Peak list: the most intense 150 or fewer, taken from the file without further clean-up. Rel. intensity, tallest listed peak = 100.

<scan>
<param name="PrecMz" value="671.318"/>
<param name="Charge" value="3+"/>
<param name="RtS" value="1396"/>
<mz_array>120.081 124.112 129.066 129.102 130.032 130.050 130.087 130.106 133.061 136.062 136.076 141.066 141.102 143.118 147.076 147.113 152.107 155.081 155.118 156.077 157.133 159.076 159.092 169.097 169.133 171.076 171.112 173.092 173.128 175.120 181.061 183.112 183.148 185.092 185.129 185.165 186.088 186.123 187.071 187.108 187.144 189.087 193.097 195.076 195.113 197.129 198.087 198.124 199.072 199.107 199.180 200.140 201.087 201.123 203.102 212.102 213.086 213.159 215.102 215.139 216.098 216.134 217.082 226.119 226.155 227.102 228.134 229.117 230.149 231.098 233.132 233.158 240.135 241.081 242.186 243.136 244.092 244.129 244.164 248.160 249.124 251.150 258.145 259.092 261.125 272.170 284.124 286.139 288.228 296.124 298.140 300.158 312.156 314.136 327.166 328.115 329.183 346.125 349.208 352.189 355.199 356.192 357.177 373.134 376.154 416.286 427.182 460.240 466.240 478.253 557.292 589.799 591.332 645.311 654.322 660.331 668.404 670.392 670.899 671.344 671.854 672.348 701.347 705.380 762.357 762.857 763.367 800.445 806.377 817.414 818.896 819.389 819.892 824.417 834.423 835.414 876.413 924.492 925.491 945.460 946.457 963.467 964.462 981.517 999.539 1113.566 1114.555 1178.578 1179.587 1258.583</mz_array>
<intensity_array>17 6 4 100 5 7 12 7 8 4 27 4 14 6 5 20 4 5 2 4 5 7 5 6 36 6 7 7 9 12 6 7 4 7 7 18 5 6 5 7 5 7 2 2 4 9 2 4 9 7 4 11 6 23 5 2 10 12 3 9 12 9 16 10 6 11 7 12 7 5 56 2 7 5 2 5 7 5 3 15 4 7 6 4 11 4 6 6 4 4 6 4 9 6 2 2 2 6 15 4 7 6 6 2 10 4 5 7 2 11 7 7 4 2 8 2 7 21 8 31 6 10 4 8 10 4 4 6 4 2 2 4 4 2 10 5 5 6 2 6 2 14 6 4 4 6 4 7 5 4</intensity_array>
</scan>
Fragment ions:
129.10  y1-H2O
130.09  y1-NH3
147.11  y1
197.13  b2-CH4SO
230.15  y2-H2O
233.13  a2
248.16  y2
261.13  b2
312.16  b3-CH4SO
328.12  internal SEE-H2O
346.13  internal SEE
349.21  y3
357.18  internal ENI
373.13  internal EEN
376.15  b3
460.24  y4-H2O
478.25  y4
589.80  y10²⁺
591.33  y5
645.31  y11-H2O²⁺
654.32  y11²⁺
705.38  y6
762.36  y13²⁺
762.86  y13²⁺ 13C
818.90  y14²⁺
834.42  y7
876.41  y15²⁺
945.46  y8-H2O
946.46  y8-H2O 13C
963.47  y8
964.46  y8 13C
1178.58  y10
1179.59  y10 13C
Proposed peptide: M[+15.9949]IDLSEESKEENIETTK [0.99]
PTMs: oxidation on M1; Monoisotopic mass: 2010.9303 Da; Backbone bonds with an ion: 13 of 16

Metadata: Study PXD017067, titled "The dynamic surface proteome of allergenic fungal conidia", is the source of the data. Recorded for this sample: organism: Alternaria alternata; material: resting conidia. Protease: trypsin. Acquired on Q Exactive.